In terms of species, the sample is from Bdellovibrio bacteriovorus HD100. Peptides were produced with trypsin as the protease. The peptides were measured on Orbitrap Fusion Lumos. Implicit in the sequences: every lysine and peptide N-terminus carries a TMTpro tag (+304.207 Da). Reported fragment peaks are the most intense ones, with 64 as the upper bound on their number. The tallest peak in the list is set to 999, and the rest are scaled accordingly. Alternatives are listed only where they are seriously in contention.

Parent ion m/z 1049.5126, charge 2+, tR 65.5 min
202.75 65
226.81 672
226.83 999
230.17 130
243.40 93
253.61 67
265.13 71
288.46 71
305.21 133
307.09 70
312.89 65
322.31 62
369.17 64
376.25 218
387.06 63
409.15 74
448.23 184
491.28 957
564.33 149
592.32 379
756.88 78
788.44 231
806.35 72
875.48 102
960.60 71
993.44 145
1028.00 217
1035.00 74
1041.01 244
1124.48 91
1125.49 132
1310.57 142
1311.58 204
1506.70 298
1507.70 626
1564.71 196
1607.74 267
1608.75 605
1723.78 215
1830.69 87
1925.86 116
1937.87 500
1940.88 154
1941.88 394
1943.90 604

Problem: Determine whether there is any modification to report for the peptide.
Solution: None.

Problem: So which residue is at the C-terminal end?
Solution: Arginine [R].

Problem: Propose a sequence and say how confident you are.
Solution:
1) ADTPVSVMTSNNESWR (0.99)

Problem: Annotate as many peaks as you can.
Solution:
448.23: y3
993.44: y8
1124.48: y9
1310.57: y11
1506.70: y13
1607.74: y14
376.25: b1
491.28: b2
592.32: b3
788.44: b5
875.48: b6
564.33: a3
1041.01: precursor-NH3 2+
305.21: whole tag
1311.58: y11 M+1

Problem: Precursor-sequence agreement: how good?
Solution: Compared with the calculated m/z (1049.5134), the error amounts to -0.7 ppm.